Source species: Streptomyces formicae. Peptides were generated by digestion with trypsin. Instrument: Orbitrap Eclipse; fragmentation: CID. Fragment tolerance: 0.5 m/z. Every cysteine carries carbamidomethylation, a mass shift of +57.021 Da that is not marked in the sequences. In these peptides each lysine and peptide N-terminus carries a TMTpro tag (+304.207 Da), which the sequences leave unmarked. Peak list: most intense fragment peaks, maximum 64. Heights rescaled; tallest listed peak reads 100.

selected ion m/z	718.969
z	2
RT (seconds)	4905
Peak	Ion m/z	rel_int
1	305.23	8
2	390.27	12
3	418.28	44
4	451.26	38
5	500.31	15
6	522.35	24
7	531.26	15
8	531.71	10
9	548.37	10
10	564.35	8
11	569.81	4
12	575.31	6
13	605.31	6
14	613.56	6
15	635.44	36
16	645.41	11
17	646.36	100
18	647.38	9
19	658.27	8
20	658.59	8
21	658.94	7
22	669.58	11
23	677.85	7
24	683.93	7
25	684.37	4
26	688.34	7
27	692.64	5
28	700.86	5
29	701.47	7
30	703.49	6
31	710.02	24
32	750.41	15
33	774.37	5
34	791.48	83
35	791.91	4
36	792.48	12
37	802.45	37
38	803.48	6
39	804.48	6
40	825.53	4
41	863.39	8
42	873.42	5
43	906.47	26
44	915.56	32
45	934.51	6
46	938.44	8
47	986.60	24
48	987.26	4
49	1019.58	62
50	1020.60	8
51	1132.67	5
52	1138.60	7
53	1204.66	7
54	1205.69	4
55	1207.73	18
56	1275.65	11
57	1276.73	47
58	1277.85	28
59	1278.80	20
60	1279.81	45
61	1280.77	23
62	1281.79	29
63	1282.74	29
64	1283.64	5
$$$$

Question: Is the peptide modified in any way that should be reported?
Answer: None.

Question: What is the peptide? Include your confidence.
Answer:
#1 IIDGVLAK | 99%

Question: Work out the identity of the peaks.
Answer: 390.27 = a1; 418.28 = b1; 451.26 = y1; 522.35 = y2; 531.26 = b2; 635.44 = y3; 646.36 = b3; 647.38 = b3 isotope; 703.49 = b4; 710.02 = precursor-H2O²⁺; 791.48 = y5; 802.45 = b5; 803.48 = b5 isotope; 906.47 = y6; 915.56 = b6; 986.60 = b7; 1019.58 = y7; 1020.60 = y7 isotope

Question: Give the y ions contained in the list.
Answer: y1, y2, y3, y5, y6 and y7.

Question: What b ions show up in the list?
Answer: b1, b2, b3, b4, b5, b6 and b7.

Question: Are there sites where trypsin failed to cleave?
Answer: No.

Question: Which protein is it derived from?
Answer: chitinase (KY5_1006, A0A291Q3I1), residues 189 to 196.